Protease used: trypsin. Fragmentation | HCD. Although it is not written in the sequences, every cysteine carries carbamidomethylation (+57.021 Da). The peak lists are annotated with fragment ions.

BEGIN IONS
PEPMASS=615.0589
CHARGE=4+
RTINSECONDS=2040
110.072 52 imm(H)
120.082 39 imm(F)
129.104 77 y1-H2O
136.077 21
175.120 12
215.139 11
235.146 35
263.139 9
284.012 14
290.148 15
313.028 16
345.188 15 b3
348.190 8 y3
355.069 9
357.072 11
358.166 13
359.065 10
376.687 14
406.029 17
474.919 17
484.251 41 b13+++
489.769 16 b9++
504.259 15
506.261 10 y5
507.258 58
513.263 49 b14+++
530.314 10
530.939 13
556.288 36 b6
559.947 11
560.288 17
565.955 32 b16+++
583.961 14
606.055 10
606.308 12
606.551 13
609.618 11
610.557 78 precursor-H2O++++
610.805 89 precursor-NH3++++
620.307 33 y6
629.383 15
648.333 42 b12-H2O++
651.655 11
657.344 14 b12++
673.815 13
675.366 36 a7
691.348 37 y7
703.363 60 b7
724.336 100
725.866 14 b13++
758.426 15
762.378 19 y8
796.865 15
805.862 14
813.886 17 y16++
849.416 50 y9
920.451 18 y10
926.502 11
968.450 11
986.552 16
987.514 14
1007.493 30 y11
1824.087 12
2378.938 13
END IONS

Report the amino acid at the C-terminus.
Lysine (K).

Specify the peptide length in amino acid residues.
Peptide length = 24 residues.

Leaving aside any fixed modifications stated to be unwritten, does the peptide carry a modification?
None to report.

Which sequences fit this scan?
RTSPGGFKFTFSHSASAANGTNSK - 0.99

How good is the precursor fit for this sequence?
Theoretical m/z 615.0531; mass error +9.4 ppm.

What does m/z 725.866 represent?
It is b13++ at m/z 725.866: the first 13 residues (RTSPGGFKFTFSH), charge 2+.

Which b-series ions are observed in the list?
b3, b6, b7, b9, b12, b13, b14 and b16.

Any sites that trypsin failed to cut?
2; cleavage was missed after R1 and K8.